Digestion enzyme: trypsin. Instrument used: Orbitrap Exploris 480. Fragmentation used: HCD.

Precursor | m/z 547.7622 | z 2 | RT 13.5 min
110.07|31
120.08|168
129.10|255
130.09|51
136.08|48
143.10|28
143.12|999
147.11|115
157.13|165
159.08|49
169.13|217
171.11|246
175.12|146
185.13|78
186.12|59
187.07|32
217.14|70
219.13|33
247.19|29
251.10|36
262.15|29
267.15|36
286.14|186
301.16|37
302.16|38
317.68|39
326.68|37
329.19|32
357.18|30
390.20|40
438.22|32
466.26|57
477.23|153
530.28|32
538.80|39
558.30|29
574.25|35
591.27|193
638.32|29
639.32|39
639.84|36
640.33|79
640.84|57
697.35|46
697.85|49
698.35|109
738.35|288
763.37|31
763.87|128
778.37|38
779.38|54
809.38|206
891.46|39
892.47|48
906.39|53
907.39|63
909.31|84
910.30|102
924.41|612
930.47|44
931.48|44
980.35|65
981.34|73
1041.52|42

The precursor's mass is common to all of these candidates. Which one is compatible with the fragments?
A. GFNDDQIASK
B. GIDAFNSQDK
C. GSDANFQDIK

B: GIDAFNSQDK.

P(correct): 0.99
Peak identities:
143.12 → a2
924.41 → y8
738.35 → y6
129.10 → y1-H2O
171.11 → b2
809.38 → y7
591.27 → y5
286.14 → b3
120.08 → F immonium
477.23 → y4
147.11 → y1
907.39 → y8-NH3
906.39 → y8-H2O
130.09 → y1-NH3
159.08 → DA-CO internal
390.20 → y3
574.25 → y5-NH3
187.07 → DA internal
329.19 → a4
357.18 → b4